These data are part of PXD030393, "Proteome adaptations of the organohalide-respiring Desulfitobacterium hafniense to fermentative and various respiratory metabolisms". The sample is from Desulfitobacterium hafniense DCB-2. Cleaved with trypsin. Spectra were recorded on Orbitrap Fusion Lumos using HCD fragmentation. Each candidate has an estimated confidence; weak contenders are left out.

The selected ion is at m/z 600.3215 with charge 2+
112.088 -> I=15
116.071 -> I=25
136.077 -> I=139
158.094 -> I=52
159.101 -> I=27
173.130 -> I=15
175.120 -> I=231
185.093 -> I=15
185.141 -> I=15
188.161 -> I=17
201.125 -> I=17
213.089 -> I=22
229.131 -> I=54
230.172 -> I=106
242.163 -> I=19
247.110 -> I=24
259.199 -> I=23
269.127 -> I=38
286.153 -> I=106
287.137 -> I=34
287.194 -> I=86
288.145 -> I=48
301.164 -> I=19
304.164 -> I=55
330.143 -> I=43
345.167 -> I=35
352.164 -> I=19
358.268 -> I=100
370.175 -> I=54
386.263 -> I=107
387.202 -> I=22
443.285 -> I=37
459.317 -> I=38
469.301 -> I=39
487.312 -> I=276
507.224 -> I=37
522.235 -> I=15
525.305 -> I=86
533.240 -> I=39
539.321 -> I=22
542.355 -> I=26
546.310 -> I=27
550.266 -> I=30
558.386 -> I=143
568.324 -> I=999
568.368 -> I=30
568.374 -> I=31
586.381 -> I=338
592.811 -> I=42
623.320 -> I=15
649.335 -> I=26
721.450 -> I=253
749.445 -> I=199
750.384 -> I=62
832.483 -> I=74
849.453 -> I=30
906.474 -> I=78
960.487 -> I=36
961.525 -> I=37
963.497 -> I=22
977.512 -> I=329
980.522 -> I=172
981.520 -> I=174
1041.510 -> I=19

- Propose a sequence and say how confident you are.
  1) [TMT6plex]-GVTVYM[Oxidation]ER	99%

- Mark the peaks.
  imm R-NH3 at 112.088 | imm Y at 136.077 | y1-NH3 at 158.094 | y1 at 175.120 | cleaved tag at 230.172 | a1 at 259.199 | y2-H2O at 286.153 | y2-NH3 at 287.137 | b1 at 287.194 | y2 at 304.164 | a2 at 358.268 | b2 at 386.263 | y3-CH4SO at 387.202 | a3 at 459.317 | b3-H2O at 469.301 | b3 at 487.312 | y4-CH4SO at 550.266 | a4 at 558.386 | precursor-CH4SO^2+ at 568.324 | b4-H2O at 568.368 | b4 at 586.381 | y5-CH4SO at 649.335 | a5 at 721.450 | b5 at 749.445 | y6-CH4SO at 750.384 | b6-CH4SO at 832.483 | y7-CH4SO at 849.453 | b7-CH4SO at 961.525

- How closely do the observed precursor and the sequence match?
  Calculated m/z 600.3182 implies an error of +5.5 ppm.

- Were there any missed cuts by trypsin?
  There are none.

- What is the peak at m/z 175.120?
  Peak m/z 175.120 -> y1: the last residue (R), charge 1+.